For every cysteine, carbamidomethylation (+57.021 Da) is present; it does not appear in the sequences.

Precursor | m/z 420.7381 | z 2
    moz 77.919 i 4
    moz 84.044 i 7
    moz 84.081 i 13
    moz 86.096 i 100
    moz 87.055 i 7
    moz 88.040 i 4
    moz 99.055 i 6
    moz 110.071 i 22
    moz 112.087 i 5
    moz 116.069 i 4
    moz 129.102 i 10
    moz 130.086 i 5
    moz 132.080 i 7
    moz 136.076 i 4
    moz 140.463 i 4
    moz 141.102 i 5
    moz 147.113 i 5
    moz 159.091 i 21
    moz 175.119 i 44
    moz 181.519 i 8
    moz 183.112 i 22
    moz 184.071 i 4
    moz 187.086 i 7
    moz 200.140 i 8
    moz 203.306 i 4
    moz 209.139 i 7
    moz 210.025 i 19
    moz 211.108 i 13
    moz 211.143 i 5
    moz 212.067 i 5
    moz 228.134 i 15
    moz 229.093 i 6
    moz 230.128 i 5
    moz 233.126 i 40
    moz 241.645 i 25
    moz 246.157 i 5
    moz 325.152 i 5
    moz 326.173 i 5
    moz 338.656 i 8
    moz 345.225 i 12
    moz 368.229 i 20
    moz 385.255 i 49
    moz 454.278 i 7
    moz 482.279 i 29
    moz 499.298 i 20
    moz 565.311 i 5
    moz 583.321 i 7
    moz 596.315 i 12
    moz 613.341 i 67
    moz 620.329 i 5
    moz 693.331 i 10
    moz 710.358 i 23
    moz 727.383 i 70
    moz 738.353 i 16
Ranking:
1) LNNNPLR | 99%
Mods: none | Precursor mass error: +0.4 ppm | Share of listed intensity explained: 55% | Bond coverage: 5 of 6 | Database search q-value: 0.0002 | Order taken from the database: P5-L6
Explained peaks:
175.119  y1 +R
385.255  y3 +PL
499.298  y4 +N
613.341  y5 +N
727.383  y6 +N
228.134  b2 +LN
368.229  y3-NH3
596.315  y5-NH3
710.358  y6-NH3
211.108  b2-NH3
325.152  b3-NH3
200.140  a2
211.143  internal PL
229.093  internal NN
86.096  imm L/I
87.055  imm N
112.087  imm R-NH3

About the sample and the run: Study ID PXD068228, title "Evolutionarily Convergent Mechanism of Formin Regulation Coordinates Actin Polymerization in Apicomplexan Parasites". Origin (species): Toxoplasma gondii ME49. Recorded for this sample: strain: ME49; extract: in-gel tryptic digest. Protease for the digest: trypsin. What were the spectra measured on? Orbitrap Eclipse.